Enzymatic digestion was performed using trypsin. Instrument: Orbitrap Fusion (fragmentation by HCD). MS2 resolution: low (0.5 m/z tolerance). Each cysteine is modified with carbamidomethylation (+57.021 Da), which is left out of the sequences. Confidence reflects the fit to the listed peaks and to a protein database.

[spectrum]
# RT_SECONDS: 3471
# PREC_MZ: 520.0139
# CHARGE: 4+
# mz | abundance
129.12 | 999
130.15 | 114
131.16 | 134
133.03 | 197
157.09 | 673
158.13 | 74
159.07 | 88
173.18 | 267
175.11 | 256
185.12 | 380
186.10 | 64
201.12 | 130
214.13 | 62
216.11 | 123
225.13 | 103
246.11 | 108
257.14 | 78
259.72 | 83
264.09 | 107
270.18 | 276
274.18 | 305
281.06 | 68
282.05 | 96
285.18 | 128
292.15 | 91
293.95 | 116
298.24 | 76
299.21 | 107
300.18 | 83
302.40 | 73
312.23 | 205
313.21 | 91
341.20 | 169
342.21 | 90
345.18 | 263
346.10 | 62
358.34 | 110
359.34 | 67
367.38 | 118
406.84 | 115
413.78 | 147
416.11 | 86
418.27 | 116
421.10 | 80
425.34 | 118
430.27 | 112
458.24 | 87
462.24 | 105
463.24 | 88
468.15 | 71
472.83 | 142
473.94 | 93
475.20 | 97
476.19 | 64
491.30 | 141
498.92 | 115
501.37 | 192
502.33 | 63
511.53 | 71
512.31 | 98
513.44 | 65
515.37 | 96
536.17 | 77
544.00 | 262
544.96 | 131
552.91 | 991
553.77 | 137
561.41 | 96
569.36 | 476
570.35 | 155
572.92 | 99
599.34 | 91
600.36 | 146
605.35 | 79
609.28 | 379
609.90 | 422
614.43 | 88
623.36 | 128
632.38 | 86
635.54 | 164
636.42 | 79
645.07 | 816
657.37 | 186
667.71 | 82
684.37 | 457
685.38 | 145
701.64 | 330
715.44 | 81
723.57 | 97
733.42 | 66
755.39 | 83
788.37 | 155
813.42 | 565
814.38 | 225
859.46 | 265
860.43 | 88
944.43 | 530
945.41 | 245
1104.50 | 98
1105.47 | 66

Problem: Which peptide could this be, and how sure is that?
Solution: RFNTITVTDGIAMGHQGMK (0.99)

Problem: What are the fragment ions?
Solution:
129.12 a1 or y1-H2O
367.38 b6++
418.27 b3
515.37 y10++
572.92 y11++
600.36 y5
609.90 b11++
614.43 b5-H2O or y12-H2O++
623.36 y12++
632.38 b5
657.37 y6
715.44 b6-H2O
723.57 y14++
733.42 b6
788.37 y7
859.46 y8
860.43 y8 13C

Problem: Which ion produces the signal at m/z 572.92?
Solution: m/z: 572.92 | Ion: y11++ | Description: the last 11 residues (DGIAMGHQGMK), charge 2+

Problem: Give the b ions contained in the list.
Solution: b3, b5, b6 and b11.